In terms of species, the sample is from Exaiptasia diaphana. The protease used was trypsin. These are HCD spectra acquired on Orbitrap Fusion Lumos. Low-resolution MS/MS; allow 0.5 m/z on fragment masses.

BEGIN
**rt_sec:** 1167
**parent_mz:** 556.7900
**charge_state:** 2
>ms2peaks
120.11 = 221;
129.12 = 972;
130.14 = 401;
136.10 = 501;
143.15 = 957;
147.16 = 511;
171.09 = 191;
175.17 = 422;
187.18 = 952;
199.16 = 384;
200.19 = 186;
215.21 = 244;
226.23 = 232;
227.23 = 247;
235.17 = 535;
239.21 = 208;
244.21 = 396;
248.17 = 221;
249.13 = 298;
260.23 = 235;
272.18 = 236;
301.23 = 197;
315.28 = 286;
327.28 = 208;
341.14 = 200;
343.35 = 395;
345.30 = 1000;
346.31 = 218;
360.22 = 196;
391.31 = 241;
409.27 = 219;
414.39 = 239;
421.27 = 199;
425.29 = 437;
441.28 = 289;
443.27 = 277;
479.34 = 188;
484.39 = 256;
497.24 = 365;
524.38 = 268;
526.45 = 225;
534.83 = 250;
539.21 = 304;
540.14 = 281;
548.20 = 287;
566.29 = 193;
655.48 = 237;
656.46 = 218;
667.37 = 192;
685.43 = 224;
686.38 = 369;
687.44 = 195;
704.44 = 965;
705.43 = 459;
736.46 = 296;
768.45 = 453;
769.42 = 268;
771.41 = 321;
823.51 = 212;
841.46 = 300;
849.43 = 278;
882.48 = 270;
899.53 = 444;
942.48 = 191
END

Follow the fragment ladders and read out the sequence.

Precursor: m/z 556.7900; charge: 2+; neutral mass: 1111.565 Da.

y series, C-terminal end first, starting from the mass of water plus a proton (19.018):
y1 147.16: +128.14 = K/Q
y2 248.17: +101.01 = T
y3 345.30: +97.13 = P
y 704.44: +359.14 = an unread stretch
y 841.46: +137.02 = H
y 942.48: +101.02 = T
MH+ minus the last y ion: 170.09 = L/I with the terminal +57.02

Starting from a proton (1.007), the b series reads from the N-terminus:
b1 171.09: +170.08 = L/I with the terminal +57.02
b2 272.18: +101.09 = T
b3 409.27: +137.09 = H
b 768.45: +359.18 = an unread stretch
The last b ion falls 326.11 short of MH+ minus water, which corresponds to a gap consistent with Y + Y

From these steps alone: (+57.02)-LTH[gap 359.18]PT(K/Q). Any L could be I.

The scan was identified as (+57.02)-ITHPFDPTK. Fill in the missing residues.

359.18 Da is PFD, whose residues add up to 359.148.
Whole peptide: calculated 1111.566 Da, measured 1111.565.

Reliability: good
Fragment ions: y3 345.30 | y1-18 129.12 | y6 704.44 | a1 143.15 | y1 147.16 | y6 iso1 705.43 | b6 768.45 | a2 244.21 | y7 841.46 | y4-17 443.27 | b6 iso1 769.42 | b3-18 391.31 | b2 272.18 | immonium F 120.11 | y2 248.17 | b3 409.27 | y7-18 823.51 | y3-18 or b5^2+ 327.28 | y7^2+ 421.27 | y8 942.48 | b1 171.09